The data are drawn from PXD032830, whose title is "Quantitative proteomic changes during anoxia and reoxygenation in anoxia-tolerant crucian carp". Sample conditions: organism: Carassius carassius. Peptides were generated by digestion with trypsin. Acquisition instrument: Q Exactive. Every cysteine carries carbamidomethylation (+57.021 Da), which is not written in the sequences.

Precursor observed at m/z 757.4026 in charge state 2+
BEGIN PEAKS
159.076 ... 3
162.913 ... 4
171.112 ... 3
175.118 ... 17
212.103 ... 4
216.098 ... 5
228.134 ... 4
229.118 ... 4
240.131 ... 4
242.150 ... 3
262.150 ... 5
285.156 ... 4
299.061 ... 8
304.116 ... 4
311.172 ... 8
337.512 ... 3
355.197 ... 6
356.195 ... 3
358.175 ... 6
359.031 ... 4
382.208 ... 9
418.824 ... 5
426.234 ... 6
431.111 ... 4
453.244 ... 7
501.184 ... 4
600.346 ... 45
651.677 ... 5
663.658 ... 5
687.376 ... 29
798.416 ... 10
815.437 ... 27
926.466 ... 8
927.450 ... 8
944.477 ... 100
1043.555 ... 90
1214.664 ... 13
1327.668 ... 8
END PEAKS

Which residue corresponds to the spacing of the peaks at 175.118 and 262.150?
The spacing comes out at 87.032. That corresponds to serine (S), residue mass 87.032.

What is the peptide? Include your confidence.
AASAGLVEQSPAAVSR
Match confidence: 99%
Not ruled out: none close

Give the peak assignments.
159.08 → int. AS
171.11 → int. GL
175.12 → y1
212.10 → b3-H2O
216.10 → int. QS
229.12 → int. VE
242.15 → int. AGL
262.15 → y2
358.18 → b5
426.23 → int. PAAVS
453.24 → b6-H2O
600.35 → y6
687.38 → y7
798.42 → y8-NH3
815.44 → y8
926.47 → y9-H2O
927.45 → y9-NH3
944.48 → y9
1043.56 → y10

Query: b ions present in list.
b5.

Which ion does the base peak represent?
You are looking at y9 at m/z 944.477, which corresponds to the last 9 residues (EQSPAAVSR), charge 1+.